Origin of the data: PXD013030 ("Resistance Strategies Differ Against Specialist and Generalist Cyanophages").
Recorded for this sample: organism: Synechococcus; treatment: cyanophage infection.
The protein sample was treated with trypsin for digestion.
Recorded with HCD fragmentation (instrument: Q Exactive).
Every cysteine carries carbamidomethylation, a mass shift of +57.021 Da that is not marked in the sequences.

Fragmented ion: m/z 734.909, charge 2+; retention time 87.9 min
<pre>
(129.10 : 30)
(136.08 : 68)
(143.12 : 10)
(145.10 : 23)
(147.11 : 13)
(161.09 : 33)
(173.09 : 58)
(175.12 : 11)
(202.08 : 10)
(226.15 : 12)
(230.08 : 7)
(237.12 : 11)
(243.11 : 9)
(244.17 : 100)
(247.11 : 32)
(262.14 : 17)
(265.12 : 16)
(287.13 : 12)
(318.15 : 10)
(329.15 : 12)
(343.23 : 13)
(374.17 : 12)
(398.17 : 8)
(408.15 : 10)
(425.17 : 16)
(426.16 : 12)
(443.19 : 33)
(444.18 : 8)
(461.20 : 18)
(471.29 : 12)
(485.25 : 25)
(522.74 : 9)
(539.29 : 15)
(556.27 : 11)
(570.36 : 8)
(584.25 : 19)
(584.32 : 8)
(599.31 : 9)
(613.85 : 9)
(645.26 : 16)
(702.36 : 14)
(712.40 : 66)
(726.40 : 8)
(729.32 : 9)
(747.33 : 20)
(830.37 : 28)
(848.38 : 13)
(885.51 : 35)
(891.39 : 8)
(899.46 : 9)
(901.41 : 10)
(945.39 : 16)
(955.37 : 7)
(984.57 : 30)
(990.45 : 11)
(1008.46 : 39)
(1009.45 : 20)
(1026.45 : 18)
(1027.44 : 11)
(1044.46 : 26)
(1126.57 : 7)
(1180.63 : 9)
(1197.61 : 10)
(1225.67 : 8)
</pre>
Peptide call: unassigned
Precursor neutral mass: 1467.803 Da